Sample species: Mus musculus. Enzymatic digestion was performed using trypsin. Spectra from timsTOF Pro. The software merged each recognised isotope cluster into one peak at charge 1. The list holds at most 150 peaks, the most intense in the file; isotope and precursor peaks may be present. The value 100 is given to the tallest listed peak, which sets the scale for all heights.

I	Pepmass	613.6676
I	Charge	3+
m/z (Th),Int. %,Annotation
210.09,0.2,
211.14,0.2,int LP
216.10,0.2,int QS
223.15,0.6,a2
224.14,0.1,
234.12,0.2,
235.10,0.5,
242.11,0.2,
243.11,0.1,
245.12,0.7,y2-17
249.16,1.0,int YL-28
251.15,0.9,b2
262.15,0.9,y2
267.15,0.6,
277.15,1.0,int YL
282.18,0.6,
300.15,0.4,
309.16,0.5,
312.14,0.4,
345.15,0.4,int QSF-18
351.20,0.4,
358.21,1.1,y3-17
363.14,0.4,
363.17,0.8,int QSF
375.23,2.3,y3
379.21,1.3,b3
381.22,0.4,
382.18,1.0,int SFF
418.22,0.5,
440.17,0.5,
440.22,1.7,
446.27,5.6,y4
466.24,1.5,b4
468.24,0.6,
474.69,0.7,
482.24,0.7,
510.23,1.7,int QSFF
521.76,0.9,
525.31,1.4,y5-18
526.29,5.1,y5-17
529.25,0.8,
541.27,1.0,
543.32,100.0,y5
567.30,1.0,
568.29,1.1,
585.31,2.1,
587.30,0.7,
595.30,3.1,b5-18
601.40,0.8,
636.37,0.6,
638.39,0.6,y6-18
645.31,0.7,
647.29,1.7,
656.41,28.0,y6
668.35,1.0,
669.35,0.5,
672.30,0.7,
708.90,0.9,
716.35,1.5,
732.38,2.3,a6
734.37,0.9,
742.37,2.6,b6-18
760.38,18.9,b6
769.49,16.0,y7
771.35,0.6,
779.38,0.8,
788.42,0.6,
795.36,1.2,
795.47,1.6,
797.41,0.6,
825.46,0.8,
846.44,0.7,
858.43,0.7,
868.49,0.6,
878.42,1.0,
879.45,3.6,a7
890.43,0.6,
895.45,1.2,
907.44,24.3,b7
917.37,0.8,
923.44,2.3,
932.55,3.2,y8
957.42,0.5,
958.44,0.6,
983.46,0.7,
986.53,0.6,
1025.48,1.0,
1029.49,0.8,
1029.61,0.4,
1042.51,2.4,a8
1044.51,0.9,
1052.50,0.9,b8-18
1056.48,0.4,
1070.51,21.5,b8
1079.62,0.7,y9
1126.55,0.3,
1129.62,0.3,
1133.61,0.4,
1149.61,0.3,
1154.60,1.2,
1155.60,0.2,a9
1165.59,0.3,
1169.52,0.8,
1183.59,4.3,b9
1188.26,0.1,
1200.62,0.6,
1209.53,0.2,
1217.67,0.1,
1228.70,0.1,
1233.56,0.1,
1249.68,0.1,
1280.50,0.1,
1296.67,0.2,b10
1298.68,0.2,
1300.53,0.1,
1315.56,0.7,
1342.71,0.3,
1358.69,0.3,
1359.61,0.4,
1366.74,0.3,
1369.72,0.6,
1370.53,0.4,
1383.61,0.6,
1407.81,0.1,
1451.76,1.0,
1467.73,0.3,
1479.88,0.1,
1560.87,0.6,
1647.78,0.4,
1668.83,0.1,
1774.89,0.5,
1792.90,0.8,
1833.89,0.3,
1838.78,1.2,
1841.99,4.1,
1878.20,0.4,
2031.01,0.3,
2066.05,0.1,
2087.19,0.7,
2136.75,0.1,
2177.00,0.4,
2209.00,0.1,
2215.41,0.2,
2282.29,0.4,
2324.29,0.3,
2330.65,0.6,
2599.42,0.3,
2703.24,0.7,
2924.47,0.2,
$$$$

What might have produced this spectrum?
LHQSFFFYLLPALSR
Reliability: very strong